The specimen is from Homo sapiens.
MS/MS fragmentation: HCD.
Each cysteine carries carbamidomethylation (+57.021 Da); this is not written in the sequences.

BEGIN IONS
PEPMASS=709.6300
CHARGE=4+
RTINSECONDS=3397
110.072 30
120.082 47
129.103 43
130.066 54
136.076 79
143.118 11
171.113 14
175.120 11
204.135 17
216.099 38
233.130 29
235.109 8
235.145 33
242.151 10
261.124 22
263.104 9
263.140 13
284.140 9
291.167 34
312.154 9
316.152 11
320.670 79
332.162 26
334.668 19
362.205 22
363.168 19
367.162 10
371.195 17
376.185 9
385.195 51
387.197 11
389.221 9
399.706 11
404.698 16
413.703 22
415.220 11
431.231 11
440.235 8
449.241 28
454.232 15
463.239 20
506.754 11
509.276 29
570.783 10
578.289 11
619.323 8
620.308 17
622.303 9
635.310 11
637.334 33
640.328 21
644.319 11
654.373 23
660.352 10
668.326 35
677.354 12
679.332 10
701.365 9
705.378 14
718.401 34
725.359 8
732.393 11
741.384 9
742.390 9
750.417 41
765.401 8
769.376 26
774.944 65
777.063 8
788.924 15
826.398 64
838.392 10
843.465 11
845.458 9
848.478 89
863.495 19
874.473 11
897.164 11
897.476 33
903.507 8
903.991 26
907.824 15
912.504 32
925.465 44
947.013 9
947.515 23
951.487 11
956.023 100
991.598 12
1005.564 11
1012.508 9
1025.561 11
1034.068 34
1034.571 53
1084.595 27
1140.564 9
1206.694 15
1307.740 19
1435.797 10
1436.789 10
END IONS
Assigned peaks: 204.135 = y2 +GK | 291.167 = y3 +S | 362.205 = y4 +A | 509.276 = y5 +F | 637.334 = y6 +Q | 750.417 = y7 +I | 863.495 = y8 +I | 991.598 = y9 +K | 1206.694 = y11 +SQ | 1307.740 = y12 +T | 654.373 = y12^2+ | 1435.797 = y13 +Q | 718.401 = y13^2+ | 774.944 = y14^2+ +L | 848.478 = y15^2+ +F | 912.504 = y16^2+ +Q | 956.023 = y17^2+ +S | 1005.564 = y18^2+ +V | 1034.068 = y19^2+ +G | 1084.595 = y20^2+ +T | 907.824 = y24^3+ | 385.195 = b4 | 668.326 = b6 +PW | 334.668 = b6^2+ | 769.376 = b7 +T | 826.398 = b8 +G | 413.703 = b8^2+ | 925.465 = b9 +V | 463.239 = b9^2+ | 1012.508 = b10 +S | 506.754 = b10^2+ | 1140.564 = b11 +Q | 570.783 = b11^2+ | 644.319 = b12^2+ +F | 129.103 = y1-H2O | 619.323 = y6-H2O | 620.308 = y6-NH3 | 903.507 = y16-H2O^2+ | 903.991 = y16-NH3^2+ | 947.013 = y17-H2O^2+ | 947.515 = y17-NH3^2+ | 1025.561 = y19-NH3^2+ | 376.185 = b7-H2O^2+ | 404.698 = b8-H2O^2+ | 454.232 = b9-H2O^2+ | 635.310 = b12-H2O^2+ | 741.384 = a7 | 897.476 = a9 | 705.378 = precursor-NH3^4+ | 216.099 = internal SQ | 242.151 = internal LQ | 284.140 = internal PW | 363.168 = internal SQF | 389.221 = internal QFL | 120.082 = immonium F | 1034.571 = y19^2+ isotope | 1436.789 = y13 isotope
Top hit: GGRNPWTGVSQFLQTSQKIIQFASGK (firm, 99%)
Theoretical neutral mass: 2834.4828 Da
Error: +2.9 ppm
Share of listed intensity explained: 66%
Species: Homo sapiens
Stretches of unproven order: R3-N4, P5-W6, S16-Q17, G25-K26